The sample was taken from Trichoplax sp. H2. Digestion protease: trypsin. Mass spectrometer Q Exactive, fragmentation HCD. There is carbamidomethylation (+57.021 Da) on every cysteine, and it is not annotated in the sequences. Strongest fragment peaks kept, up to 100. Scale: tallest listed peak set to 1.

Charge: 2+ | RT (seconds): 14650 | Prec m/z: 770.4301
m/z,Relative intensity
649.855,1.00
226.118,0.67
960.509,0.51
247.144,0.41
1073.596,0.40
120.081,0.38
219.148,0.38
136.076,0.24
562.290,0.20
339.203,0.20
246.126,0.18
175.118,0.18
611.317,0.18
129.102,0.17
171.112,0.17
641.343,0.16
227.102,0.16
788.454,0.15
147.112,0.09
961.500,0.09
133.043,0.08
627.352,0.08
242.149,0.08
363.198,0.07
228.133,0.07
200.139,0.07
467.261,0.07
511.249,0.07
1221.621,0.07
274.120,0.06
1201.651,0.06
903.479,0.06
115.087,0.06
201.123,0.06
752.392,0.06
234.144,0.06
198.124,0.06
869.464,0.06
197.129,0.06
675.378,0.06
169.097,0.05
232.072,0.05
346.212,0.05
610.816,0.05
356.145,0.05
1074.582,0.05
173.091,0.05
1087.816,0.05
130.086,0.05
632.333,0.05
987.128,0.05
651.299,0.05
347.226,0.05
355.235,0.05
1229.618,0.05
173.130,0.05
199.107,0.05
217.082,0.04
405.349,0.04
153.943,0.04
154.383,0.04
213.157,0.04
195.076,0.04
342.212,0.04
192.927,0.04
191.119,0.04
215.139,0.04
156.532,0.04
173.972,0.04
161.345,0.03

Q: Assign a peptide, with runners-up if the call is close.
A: IGAPQLGDIIQATSR - 0.99

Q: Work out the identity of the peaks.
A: y12^2+ = 649.855; internal GAP = 226.118; y9 = 960.509; y10 = 1073.596; y5 = 562.290; b4 = 339.203; y1 = 175.118; b2 = 171.112; y12-NH3^2+ = 641.343; y7 = 788.454; b3 = 242.149; y3 = 363.198; b5 = 467.261; internal PQLGD = 511.249; y11 = 1201.651; y8 = 903.479; b8 = 752.392; y6 = 675.378; internal IIQ = 355.235

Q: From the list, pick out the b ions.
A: b2, b3, b4, b5 and b8.

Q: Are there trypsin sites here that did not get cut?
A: None were missed.

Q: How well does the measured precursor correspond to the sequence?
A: The calculated m/z comes out at 770.4281, for an error of +2.6 ppm.